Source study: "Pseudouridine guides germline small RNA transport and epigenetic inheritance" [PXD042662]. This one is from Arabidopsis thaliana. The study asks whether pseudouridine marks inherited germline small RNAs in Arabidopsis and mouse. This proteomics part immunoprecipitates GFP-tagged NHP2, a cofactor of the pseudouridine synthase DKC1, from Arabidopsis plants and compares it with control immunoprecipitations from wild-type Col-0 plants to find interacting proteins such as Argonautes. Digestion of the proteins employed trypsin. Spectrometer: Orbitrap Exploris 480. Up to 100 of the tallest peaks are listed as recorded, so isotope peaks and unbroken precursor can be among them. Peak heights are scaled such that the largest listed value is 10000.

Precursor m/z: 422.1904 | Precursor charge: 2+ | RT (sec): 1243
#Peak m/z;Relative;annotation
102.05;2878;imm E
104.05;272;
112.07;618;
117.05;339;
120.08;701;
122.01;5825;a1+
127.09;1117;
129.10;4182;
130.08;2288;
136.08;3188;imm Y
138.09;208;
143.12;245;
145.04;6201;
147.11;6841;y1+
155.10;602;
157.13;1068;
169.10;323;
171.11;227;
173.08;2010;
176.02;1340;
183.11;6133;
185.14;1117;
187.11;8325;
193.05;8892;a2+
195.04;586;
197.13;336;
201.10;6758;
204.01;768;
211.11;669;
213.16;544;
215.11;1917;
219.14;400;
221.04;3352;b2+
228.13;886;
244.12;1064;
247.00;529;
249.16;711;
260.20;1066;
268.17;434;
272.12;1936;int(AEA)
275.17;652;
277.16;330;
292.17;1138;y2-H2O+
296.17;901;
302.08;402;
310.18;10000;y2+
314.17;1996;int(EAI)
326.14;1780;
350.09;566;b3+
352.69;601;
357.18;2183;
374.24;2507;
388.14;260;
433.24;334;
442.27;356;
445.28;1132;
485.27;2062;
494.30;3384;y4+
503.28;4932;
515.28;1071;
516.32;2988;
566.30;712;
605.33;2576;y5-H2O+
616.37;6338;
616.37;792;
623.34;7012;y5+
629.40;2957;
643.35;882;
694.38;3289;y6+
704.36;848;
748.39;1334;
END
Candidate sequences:
1. C[Methylthio]AEAIYK: 0.95
Modifications: methylthio (MMTS) blocking on C1
Elemental formula: C36H58N8O11S2
Monoisotopic mass: 842.3666 Da
Intensity explained: 41%
Cleavages seen: 5 of 6
Source protein: Ribulose bisphosphate carboxylase large chain (rbcL, O03042)
Position in protein: 221-227
Taxon: Arabidopsis thaliana
Measured neutral mass: 842.366 Da
Specificity: one end was not made by the enzyme
Order not fixed by the main ion series: A4-I5